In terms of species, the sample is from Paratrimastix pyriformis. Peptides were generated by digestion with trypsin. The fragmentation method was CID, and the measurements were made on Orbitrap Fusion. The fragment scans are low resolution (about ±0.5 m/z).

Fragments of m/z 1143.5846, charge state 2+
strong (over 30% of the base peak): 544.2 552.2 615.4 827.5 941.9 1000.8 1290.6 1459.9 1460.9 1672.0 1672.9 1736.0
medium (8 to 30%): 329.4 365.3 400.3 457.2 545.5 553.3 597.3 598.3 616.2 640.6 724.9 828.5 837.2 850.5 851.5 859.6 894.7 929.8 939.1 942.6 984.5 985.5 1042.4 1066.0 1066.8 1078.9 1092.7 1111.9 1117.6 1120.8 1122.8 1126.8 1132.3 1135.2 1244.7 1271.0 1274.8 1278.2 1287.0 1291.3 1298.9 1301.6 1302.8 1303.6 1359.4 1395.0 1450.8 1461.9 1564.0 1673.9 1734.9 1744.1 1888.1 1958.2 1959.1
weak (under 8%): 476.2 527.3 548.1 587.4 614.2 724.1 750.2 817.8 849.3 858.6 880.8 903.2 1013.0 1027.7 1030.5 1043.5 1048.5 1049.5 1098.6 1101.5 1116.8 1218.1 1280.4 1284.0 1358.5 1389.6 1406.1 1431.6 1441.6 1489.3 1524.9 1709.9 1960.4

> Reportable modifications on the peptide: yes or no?
Yes. On the peptide: a TMT 6/10/11-plex tag on the N-terminus.

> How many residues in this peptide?
19 residues in total.

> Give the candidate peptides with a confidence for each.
{"[+229.1629]-VAGSAPDTNFLFLGDYVDR": 0.99}

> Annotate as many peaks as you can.
b1 329.4
b2 400.3
b3 457.2
b4 544.2
y4 552.2
y4 M+1 553.3
a5 587.4
b5-18 597.3
b5 615.4
b5 M+1 616.2
y6 724.1
b7 827.5
b7 M+1 828.5
y8 984.5
y8 M+1 985.5
y10 1244.7
b11 1302.8
b12-18 1431.6
y12-18 1441.6
y12 1459.9
y14 1672.0
y14 M+1 1672.9
b15 1734.9
y18 1958.2

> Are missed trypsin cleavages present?
No, none.